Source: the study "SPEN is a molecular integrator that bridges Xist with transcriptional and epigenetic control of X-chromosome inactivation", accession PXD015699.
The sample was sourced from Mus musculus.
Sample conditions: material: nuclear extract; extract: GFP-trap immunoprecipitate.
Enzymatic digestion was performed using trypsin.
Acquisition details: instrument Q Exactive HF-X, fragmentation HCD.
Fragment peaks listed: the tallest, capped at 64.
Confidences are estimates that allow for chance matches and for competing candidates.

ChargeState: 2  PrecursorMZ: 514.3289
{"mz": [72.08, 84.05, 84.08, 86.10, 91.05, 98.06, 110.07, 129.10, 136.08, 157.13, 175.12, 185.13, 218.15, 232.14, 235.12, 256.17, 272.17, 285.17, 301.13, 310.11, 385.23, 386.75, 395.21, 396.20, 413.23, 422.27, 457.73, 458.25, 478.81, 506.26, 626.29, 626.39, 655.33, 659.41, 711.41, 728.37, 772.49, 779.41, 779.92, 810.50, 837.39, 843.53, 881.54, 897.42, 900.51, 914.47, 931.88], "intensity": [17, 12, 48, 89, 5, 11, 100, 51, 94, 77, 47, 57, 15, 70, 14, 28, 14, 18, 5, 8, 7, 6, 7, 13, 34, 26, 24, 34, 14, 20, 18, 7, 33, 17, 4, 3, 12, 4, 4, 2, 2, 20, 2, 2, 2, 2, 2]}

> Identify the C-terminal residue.
Lysine, K.

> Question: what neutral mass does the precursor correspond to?
A neutral mass of 1026.643 Da follows from (m/z − 1.00728) × 2.

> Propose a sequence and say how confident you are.
1. ALALKEALAK (almost certain, 99%)

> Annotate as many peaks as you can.
E-H2O immonium at 84.05, K-NH3 immonium at 84.08, L/I immonium at 86.10, y1-H2O+ at 129.10, a2+ at 157.13, b2+ at 185.13, y2+ at 218.15, b3+ at 256.17, y7++ at 386.75, y8++ at 422.27, y9++ at 478.81, b6+ at 626.39, y6+ at 659.41, y7+ at 772.49, y8+ at 843.53, b9+ at 881.54

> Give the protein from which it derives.
Chromosome-associated kinesin KIF4 (Kif4, P33174), residues 533 to 542.

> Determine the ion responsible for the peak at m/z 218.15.
Identity of m/z 218.15: y2+ - the last 2 residues (AK), charge 1+.